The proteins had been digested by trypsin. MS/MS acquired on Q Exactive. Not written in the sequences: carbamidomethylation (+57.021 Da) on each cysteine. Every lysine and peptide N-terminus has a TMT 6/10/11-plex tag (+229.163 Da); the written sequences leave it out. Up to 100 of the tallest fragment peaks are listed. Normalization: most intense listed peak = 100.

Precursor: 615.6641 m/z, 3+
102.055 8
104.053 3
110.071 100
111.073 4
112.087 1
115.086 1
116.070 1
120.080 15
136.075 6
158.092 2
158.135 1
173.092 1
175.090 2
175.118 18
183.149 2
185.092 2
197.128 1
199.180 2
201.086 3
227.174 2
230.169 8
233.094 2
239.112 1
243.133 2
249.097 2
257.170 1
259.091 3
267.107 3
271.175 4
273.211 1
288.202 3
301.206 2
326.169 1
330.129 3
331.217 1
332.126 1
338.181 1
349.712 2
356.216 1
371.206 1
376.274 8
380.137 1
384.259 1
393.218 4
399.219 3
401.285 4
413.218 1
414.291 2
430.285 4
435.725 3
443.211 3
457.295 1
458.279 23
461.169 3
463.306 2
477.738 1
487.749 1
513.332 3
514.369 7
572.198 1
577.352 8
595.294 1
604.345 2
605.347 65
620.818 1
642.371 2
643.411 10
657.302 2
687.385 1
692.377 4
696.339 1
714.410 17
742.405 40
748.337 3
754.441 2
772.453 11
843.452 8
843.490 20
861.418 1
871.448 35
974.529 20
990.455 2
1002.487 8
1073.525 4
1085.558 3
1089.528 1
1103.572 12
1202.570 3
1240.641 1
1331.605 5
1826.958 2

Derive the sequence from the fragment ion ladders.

In neutral form, the 3+ precursor at m/z 615.6641 has a mass of 1843.970 Da.

In the y series, reading runs from the C-terminus and begins at water plus a proton (19.018):
y1 175.118: +156.100 = R
y2 288.202: +113.084 = L/I
y3 401.285: +113.083 = L/I
y4 514.369: +113.084 = L/I
y5 643.411: +129.042 = E
y6 772.453: +129.042 = E
y7 843.490: +71.037 = A
y8 974.529: +131.039 = M
y9 1103.572: +129.043 = E
y10 1240.641: +137.069 = H
Remaining mass between the last y ion and MH+: 604.34 = a stretch that the mass alone does not identify

The b-ion series, read from the N-terminus, with a start of 1.007 (one proton):
b2 458.279: +457.272 = possibly D + L/I, or E + V, or M + P, after taking off the terminal +229.16
b3 605.347: +147.068 = F
b4 742.405: +137.058 = H
b5 871.448: +129.043 = E
b6 1002.487: +131.039 = M
b7 1073.525: +71.038 = A
b8 1202.570: +129.045 = E
b9 1331.605: +129.035 = E

That gives (457.272 Da)FHEMAEELLLR; these steps do not settle the rest. L stands for leucine or isoleucine, which have the same mass.

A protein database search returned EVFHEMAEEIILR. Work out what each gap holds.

The gap of 457.272 is (+229.16)-EV, calculated 457.274.
The whole peptide comes to 1843.971 Da, against 1843.970 measured.

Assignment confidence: very high
Explained peaks:
- imm(E), 102.06
- imm(M), 104.05
- imm(H), 110.07
- imm(H) M+1, 111.07
- imm(R-17), 112.09
- imm(F), 120.08
- y1-17, 158.09
- internal AE-28, 173.09
- y1, 175.12
- internal II-28, 199.18
- internal AE, 201.09
- internal II, 227.17
- whole tag, 230.17
- internal HE-28, 239.11
- internal EI, 243.13
- internal HE-18, 249.10
- internal EE, 259.09
- internal HE, 267.11
- y2-17, 271.18
- y2, 288.20
- internal AEE, 330.13
- a1, 331.22
- internal EMA, 332.13
- internal EII, 356.22
- y3-17, 384.26
- y3, 401.29
- a2, 430.29
- internal AEEI, 443.21
- b2, 458.28
- internal EMAE, 461.17
- y4, 514.37
- a3, 577.35
- b3, 605.35
- y10^2, 620.82
- y5, 643.41
- b9-18^2, 657.30
- a4, 714.41
- b4, 742.41
- y6-18, 754.44
- y6, 772.45
- a5, 843.45
- y7, 843.49
- b5, 871.45
- y8, 974.53
- b6, 1002.49
- b7, 1073.53
- y9-18, 1085.56
- y9, 1103.57
- b8, 1202.57
- y10, 1240.64
- b9, 1331.61